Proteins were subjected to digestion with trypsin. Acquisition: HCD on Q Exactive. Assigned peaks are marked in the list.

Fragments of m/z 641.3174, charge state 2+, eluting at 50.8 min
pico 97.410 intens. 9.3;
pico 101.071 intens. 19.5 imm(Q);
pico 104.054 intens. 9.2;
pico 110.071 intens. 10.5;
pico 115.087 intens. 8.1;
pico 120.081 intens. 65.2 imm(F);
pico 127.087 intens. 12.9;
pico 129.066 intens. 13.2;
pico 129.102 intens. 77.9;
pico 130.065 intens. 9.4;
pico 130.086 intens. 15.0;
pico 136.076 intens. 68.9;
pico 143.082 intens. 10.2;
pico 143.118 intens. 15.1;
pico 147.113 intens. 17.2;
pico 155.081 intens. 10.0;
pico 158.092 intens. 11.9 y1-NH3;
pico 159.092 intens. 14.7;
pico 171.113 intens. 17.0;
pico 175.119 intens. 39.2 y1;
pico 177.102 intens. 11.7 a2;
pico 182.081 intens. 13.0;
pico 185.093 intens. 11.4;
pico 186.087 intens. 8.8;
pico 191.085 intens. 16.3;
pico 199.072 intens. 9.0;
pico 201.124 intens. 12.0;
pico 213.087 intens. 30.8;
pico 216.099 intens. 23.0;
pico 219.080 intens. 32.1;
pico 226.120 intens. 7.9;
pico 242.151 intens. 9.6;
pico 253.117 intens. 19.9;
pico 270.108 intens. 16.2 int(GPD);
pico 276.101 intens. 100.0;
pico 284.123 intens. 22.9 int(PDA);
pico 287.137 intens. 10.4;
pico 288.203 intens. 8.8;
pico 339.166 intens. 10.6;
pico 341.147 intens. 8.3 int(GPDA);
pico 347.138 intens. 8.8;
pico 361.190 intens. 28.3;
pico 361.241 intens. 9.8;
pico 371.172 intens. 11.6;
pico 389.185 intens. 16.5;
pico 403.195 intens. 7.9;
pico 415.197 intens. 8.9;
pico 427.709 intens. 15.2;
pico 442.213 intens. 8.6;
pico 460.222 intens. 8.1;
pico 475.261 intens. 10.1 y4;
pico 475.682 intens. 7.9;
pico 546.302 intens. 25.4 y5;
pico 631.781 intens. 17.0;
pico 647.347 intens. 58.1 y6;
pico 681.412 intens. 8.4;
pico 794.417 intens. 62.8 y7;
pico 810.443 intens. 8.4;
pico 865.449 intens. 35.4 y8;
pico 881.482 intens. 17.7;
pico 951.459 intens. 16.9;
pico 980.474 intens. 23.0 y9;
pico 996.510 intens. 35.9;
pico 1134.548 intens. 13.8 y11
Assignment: FGPDAFTAQATR - near certain
Mods: none; Formula: C57H84N16O18; Calculated monoisotopic mass: 1280.6149 Da; Precursor error: +4.1 ppm; Cleavages seen: 8 of 11; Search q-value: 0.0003; Neutral mass: 1280.620 Da